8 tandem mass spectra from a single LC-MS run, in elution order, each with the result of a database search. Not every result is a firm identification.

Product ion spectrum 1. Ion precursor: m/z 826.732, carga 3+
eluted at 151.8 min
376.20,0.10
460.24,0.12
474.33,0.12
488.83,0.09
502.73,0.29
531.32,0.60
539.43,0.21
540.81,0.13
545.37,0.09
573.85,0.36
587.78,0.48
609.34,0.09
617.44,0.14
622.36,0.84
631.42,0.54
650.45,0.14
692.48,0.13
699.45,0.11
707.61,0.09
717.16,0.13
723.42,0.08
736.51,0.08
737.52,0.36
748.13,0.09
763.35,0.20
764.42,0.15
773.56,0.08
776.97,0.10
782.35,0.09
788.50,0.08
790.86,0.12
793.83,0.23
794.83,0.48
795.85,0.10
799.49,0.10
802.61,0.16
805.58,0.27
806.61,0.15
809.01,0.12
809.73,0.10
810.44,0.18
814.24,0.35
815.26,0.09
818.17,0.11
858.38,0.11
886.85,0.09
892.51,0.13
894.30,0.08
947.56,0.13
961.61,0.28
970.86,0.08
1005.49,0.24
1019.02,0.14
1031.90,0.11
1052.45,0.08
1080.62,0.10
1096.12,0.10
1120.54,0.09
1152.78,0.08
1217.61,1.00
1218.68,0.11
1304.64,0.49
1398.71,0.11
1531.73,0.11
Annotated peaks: 545.37: y4 | 763.35: y6 +SM | 892.51: y7 +Q(deam) | 1005.49: y8 +L | 1120.54: y9 +D | 1217.61: y10 +P | 609.34: y10(2+) | 1304.64: y11 +S | 1531.73: y14 +GGL | 650.45: b3 +(tmt)-IFC(cam) | 810.44: b4 +C(cam) | 947.56: b5 +H | 474.33: b5(2+) | 502.73: b6(2+) +G | 531.32: b7(2+) +G | 587.78: b8(2+) +L | 631.42: b9(2+) +S | 737.52: b11(2+) +PD | 793.83: b12(2+) +L | 858.38: b13(2+) +Q(deam) | 1031.90: b16(2+) +SME | 1096.12: b17(2+) +Q | 1152.78: b18(2+) +I | 622.36: a3 | 1218.68: y10+i
Candidates, best first:
1. (tmt)-IFC(cam)C(cam)HGGLSPDLQ(deam)SMEQIR (95%)

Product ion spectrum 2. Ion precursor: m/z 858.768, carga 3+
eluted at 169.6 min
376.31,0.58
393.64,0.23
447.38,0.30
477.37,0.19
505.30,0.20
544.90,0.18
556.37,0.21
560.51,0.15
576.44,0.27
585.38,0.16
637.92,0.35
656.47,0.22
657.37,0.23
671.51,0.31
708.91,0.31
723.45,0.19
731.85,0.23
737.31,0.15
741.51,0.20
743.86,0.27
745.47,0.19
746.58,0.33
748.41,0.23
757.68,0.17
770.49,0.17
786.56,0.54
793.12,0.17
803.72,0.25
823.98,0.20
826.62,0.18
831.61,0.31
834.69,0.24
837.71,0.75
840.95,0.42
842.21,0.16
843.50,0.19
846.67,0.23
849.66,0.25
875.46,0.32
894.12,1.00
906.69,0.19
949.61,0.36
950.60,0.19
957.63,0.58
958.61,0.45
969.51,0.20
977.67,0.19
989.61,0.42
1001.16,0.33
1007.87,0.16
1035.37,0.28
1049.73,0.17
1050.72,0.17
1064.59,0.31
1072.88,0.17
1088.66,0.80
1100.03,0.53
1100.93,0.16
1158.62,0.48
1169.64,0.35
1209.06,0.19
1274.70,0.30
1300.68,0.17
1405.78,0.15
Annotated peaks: 376.31: y1 +K(tmt) | 477.37: y2 +T | 671.51: y4 +GH | 786.56: y5 +N(deam) | 949.61: y6 +Y | 1169.64: y8 +GY | 1300.68: y9 +M | 743.86: y10(2+) +W | 656.47: b5 | 989.61: b8 +FGE | 1088.66: b9 +V | 544.90: b9(2+) | 1274.70: b10 +W | 637.92: b10(2+) | 1405.78: b11 +M | 731.85: b12(2+) +G | 1049.73: b17(2+) | 1100.03: b18(2+) +T | 843.50: b7-NH3 | 585.38: y8(2+) or y13-H2O(3+) | 950.60: y6+i
Candidates, best first:
1. (tmt)-LGAGQFGEVWMGYYN(deam)GHTK(tmt) (98%)

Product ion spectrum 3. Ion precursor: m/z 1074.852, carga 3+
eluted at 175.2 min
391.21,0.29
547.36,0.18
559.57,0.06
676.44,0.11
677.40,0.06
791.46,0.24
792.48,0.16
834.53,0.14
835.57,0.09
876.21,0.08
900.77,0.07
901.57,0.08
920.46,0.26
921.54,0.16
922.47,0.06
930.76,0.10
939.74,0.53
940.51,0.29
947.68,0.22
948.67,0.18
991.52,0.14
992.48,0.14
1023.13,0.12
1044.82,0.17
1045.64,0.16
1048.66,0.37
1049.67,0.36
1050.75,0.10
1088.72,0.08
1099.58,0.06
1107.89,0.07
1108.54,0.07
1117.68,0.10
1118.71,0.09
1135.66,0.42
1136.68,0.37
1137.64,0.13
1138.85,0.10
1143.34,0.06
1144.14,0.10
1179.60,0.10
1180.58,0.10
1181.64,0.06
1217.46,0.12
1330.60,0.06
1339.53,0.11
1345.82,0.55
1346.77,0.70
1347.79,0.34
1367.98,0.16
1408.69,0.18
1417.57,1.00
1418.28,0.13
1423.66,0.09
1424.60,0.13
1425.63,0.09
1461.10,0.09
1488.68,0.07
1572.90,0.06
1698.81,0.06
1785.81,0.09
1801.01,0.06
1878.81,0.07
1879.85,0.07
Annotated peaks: 391.21: y3 +SQ(deam)R | 547.36: y5 +GV | 676.44: y6 +E | 791.46: y7 +D | 920.46: y8 +E | 991.52: y9 +A | 1179.60: y11 +TS | 1423.66: y13 +DE | 939.74: y17(2+) | 1044.82: y19(2+) +PL | 834.53: b5 | 947.68: b6 +L | 1048.66: b7 +T | 1135.66: b8 +S | 1345.82: b10 +PL | 900.77: b14(2+) | 1117.68: b8-H2O | 1143.34: b19-H2O(2+) | 677.40: y6+i | 835.57: b5+i | 921.54: y8+i | 1136.68: b8+i
Candidates, best first:
1. (tmt)-VLDNYLTSPLPEEVDETSAEDEGVSQ(deam)R (90%)

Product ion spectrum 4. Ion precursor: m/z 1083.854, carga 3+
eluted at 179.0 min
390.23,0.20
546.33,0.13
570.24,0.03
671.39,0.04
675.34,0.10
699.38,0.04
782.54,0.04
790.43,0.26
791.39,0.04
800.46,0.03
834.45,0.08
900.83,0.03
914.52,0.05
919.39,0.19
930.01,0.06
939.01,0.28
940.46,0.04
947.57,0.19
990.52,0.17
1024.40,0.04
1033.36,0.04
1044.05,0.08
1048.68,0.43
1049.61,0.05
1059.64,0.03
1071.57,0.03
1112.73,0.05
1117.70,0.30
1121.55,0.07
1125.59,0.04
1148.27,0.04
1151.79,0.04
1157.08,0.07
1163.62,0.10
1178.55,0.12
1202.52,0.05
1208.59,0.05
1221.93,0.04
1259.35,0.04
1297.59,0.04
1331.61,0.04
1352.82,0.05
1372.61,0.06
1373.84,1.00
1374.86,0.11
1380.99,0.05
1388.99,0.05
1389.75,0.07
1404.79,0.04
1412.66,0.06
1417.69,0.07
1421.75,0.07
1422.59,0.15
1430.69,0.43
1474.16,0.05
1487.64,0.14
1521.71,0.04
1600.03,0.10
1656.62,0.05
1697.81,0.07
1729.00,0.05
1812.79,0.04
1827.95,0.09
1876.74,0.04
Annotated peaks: 390.23: y3 +SQR | 546.33: y5 +GV | 675.34: y6 +E | 790.43: y7 +D | 919.39: y8 +E | 990.52: y9 +A | 1178.55: y11 +TS | 1422.59: y13 +DE | 1521.71: y14 +V | 1876.74: y17 +PEE | 939.01: y17(2+) | 1044.05: y19(2+) +PL | 1208.59: y22(2+) +LTS(fo) | 1404.79: y25(2+) +DNY | 671.39: b4 | 834.45: b5 +Y | 947.57: b6 +L | 1048.68: b7 +T | 1163.62: b8 +S(fo) | 1373.84: b10 +PL | 1600.03: b12 +PE | 1729.00: b13 +E | 1827.95: b14 +V | 914.52: b14(2+) | 1352.82: b22(2+) | 1430.69: b24(2+) +GV | 1474.16: b25(2+) +S | 930.01: y17-H2O(2+) | 1121.55: b18-H2O(2+) | 1157.08: b19-H2O(2+) | 1421.75: b24-H2O(2+) | 791.39: y7+i | 1049.61: b7+i | 1374.86: b10+i
Candidates, best first:
1. (tmt)-VLDNYLTS(fo)PLPEEVDETSAEDEGVSQR (75%)
2. (tmt)-VLDNYLT(fo)SPLPEEVDETSAEDEGVSQR (10%)
Localization is not certain.

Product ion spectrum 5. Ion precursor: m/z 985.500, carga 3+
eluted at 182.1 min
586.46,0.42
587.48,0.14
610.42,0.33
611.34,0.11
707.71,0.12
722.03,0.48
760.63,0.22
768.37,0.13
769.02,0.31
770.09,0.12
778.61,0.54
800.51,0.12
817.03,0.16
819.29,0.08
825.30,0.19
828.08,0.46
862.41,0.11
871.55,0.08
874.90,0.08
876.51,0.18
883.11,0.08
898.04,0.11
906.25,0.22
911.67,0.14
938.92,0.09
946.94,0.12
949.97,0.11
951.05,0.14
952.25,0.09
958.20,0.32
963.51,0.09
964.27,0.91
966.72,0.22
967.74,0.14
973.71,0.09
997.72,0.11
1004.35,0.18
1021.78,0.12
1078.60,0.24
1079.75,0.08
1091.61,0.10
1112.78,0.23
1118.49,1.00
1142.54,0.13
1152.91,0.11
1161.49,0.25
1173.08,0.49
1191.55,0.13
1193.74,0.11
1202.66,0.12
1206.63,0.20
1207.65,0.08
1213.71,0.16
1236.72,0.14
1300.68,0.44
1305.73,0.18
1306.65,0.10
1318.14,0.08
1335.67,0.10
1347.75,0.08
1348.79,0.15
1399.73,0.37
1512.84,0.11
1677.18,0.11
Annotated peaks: none made
Candidates, best first: no peptide assigned

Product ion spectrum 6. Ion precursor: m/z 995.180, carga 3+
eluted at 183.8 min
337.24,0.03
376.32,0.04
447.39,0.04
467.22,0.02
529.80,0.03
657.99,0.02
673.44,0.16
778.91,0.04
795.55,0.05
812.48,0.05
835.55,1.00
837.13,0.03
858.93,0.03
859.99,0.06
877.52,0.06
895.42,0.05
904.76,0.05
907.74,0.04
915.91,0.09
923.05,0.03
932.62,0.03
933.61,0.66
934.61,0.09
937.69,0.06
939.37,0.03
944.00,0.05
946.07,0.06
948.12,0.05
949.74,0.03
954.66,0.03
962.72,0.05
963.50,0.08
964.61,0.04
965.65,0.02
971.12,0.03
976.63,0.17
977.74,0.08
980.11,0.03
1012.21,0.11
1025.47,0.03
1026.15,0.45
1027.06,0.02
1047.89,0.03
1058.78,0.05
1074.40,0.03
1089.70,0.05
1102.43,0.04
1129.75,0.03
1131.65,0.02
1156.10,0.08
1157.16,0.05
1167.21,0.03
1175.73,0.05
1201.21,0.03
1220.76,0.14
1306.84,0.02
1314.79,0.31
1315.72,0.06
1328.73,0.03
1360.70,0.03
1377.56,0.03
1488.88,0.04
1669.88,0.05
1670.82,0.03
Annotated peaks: 376.32: y1 +K(tmt) | 447.39: y2 +A | 673.44: y4 +PE | 337.24: y4(2+) | 933.61: y6 +PY | 1089.70: y8 +GV | 1314.79: y10 +PQ | 657.99: y10(2+) | 963.50: y15(2+) | 1058.78: b7 | 1129.75: b8 +A | 1669.88: b12 | 835.55: b12(2+) | 948.12: b14(2+) +PQ | 976.63: b15(2+) +G | 1026.15: b16(2+) +V | 1156.10: b18(2+) +PY | 934.61: y6+i | 1315.72: y10+i | 1670.82: b12+i
Candidates, best first:
1. (tmt)-RGPFELEAFYS(fo)DPQGVPYPEAK(tmt) (35%)

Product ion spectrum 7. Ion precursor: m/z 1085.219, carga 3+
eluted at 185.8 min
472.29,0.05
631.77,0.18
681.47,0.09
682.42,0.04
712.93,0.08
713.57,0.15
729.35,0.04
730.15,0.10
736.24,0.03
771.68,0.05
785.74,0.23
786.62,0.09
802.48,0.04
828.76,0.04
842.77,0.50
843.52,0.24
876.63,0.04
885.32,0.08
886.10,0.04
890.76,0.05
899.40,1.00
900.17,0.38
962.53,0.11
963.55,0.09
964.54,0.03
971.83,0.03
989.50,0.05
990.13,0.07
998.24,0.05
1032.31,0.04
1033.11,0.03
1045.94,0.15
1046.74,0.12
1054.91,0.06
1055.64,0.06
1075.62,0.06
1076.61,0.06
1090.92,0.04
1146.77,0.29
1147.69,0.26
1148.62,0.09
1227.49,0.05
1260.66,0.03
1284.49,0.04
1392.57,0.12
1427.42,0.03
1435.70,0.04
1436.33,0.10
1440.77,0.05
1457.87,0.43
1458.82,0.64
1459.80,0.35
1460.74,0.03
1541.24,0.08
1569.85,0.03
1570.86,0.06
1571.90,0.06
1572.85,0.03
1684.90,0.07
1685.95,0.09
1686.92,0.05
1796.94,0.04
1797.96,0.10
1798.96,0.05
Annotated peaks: 472.29: y4 | 802.48: y7 +NTD | 962.53: y8 +C(cam) | 1075.62: y9 +L | 1457.87: y13 | 729.35: y13(2+) | 1570.86: y14 +L | 1684.90: y15 +N | 681.47: b4 | 736.24: b11(2+) | 1569.85: b12 +V | 842.77: b13(2+) +N | 1796.94: b14 +L | 899.40: b14(2+) | 998.24: b16(2+) +PT | 1054.91: b17(2+) +I | 1440.77: y13-NH3 | 785.74: b12(2+) or y14(2+) | 1146.77: y10 or b19(2+) | 682.42: b4+i | 963.55: y8+i | 1571.90: y14+i
Candidates, best first:
1. (tmt)-ADHQPLTEAS(fo)YVNLPTIALC(cam)NTDSPLR (20%)
2. (tmt)-ADHQPLT(fo)EASYVNLPTIALC(cam)NTDSPLR (15%)
Localization is not certain.

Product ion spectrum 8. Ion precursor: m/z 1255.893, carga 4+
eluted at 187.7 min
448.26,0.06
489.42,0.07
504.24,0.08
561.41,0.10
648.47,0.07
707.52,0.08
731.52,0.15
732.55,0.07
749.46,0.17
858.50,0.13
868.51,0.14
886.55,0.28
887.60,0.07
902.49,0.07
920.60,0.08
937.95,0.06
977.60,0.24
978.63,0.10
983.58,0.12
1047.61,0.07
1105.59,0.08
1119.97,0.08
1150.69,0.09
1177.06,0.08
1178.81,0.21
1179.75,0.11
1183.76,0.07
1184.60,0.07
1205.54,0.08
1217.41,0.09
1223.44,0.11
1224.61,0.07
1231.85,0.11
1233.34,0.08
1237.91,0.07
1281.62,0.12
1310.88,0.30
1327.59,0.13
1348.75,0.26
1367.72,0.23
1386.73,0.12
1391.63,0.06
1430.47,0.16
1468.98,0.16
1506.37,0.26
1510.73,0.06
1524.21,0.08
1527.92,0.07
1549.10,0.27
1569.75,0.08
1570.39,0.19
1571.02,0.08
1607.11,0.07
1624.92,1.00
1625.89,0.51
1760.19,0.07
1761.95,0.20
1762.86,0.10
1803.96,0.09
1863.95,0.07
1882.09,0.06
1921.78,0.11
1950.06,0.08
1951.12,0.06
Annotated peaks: 504.24: y2 +QK(tmt) | 920.60: y6 | 977.60: y7 +G | 489.42: y7(2+) | 1205.54: y9 +DI | 1882.09: y15 | 1760.19: y28(2+) | 1921.78: y31(2+) +PPE | 1281.62: y31(3+) | 1178.81: b9 | 1327.59: b23(2+) | 1391.63: b24(2+) +Q | 1569.75: b25(2+) +K(tmt) | 1310.88: b32(3+) | 1348.75: b33(3+) +I | 1367.72: b34(3+) +G | 1386.73: b35(3+) +G | 1430.47: b36(3+) +M | 1506.37: b38(3+) +DI | 1549.10: b39(3+) +Q | 902.49: y6-H2O | 1047.61: b8-H2O | 1217.41: b21-H2O(2+) | 1150.69: a9 or b28(3+) | 1571.02: y12 or y24-H2O(2+) | 978.63: y7+i | 1179.75: b9+i
Candidates, best first:
1. (tmt)-HSNALVDVLPPEADSSIMMLTSDQK(tmt)PDVMYADIGGMDIQK(tmt) picked at isotope +1 (85%)

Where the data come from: The sample was prepared from Homo sapiens. Urea lysis, reduction/alkylation, methanol/chloroform precipitation, LysC/trypsin digestion, TMT 11-plex labelling, high-pH reversed-phase fractionation into 24 pooled fractions; nanoLC 190 min gradient on Orbitrap Fusion Lumos. Recorded for this sample: run type: fraction series; strain: Jurkat; material: cells; health: T-cell acute lymphoblastic leukemia cell line; time: 4 hours; tmt channels: vehicle (DMSO) x3, ALV1 1 µM, ALV2 1 µM; fraction: 24. Protease used: trypsin. Instrument and fragmentation method: Orbitrap Fusion Lumos, CID. Fragment masses are of low resolution, good to about 0.5 m/z.